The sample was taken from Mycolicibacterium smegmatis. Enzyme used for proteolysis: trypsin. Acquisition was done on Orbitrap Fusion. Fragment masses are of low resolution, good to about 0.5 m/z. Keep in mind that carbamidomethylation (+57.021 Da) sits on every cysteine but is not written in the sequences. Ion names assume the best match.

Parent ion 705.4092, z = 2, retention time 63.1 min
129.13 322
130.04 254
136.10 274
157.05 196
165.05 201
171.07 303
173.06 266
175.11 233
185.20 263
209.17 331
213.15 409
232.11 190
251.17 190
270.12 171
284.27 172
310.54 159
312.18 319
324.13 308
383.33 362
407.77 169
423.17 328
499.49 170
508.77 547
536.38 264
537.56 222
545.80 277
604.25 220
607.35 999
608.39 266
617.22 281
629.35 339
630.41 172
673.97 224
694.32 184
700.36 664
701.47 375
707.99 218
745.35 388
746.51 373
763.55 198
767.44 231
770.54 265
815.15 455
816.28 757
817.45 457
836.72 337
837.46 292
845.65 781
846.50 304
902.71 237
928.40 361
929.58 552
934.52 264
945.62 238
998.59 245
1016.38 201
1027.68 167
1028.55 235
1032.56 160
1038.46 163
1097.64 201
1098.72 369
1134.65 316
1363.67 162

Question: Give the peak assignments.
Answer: 175.11 -> y1 +R, 232.11 -> y2 +G, 629.35 -> y6, 700.36 -> y7 +A, 815.15 -> y8 +D, 928.40 -> y9 +L, 1027.68 -> y10 +V, 1098.72 -> y11 +A, 213.15 -> b2 +VL, 312.18 -> b3 +V, 383.33 -> b4 +A, 157.05 -> y1-H2O, 763.55 -> b8-H2O, 185.20 -> a2, 284.27 -> a3, 630.41 -> y6 iso1, 701.47 -> y7 iso1

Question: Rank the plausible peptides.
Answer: VLVAVLDAPQTAGR
Reliability: high

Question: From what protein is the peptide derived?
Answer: NAD dependent epimerase/dehydratase family protein (MSMEG_2941, A0QWH2), residues 187 to 200.

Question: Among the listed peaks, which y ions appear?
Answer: y1, y2, y6, y7, y8, y9, y10 and y11.